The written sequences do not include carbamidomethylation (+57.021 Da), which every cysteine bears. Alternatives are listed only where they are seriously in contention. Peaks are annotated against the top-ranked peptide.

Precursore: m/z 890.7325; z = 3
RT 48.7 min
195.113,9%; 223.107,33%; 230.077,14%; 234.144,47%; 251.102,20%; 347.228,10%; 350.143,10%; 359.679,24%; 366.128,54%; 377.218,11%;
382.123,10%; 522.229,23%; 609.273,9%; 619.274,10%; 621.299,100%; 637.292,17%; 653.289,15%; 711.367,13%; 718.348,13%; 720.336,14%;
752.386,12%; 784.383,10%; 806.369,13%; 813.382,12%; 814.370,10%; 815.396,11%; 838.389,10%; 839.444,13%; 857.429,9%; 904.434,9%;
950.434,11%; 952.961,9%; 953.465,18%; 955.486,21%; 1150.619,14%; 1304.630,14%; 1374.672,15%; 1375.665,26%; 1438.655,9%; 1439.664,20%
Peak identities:
- 621.299: b5
- 366.128: int. SYD
- 234.144: y2
- 359.679: b6++
- 522.229: b4
- 718.348: b6
- 815.396: b7
- 350.143: int. PDH
- 347.228: y3
Candidates:
  RSYDVPPPPM[+15.9949]EPDHPFY[+79.9663]SNISK as its M+1 isotope: 0.60
  RSYDVPPPPM[+15.9949]EPDHPFYS[+79.9663]NISK as its M+1 isotope: 0.10
  anything else: 0.30
Same sequence; the site is what is uncertain.

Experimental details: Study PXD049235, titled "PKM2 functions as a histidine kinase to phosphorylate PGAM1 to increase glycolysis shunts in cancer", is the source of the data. Taxonomy: Homo sapiens. The study asks how PGAM1 activity is upregulated in tumour cells and shows that PKM2 acts as a histidine kinase that phosphorylates PGAM1 at H11, which requires prior Src-mediated Y119 phosphorylation. The sample: strain: A549; material: cells; extract: PGAM1 immunoprecipitate, in-gel digest. The proteins had been digested by trypsin. These are HCD spectra acquired on Q Exactive HF.